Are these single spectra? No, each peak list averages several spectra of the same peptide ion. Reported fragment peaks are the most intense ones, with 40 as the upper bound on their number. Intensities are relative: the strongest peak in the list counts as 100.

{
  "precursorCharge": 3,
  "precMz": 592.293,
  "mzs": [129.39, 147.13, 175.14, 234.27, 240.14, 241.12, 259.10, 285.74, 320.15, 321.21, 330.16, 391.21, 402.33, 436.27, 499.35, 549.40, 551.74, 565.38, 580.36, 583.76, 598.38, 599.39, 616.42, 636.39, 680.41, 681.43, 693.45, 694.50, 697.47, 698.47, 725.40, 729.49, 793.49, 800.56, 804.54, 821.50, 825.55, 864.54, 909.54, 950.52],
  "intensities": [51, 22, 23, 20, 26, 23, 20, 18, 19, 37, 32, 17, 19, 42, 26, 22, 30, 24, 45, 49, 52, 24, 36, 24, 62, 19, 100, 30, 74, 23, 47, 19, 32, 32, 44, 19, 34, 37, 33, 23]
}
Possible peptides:
#1 M(+15.99)LHTVVQEQGSLDSSK: high, 99%
Theoretical neutral mass: 1773.8567 Da | Bonds covered: 12 of 15 | Residues the ladder does not order: M1-T4
Explained peaks: 147.13 (y1+) | 234.27 (y2+) | 321.21 (y3+) | 436.27 (y4+) | 549.40 (y5+) | 636.39 (y6+) | 693.45 (y7+) | 821.50 (y8+) | 950.52 (y9+) | 499.35 (b4+) | 598.38 (b5+) | 697.47 (b6+) | 825.55 (b7+) | 402.33 (y8-H2O++) | 580.36 (b5-H2O+ or y11-H2O++) | 599.39 (b5+ iso1) | 694.50 (y7+ iso1) | 698.47 (b6+ iso1)

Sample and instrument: The sample under study is from Zea mays. Fragmentation | HCD. Fragments were measured at unit resolution, so match them within 0.5 m/z.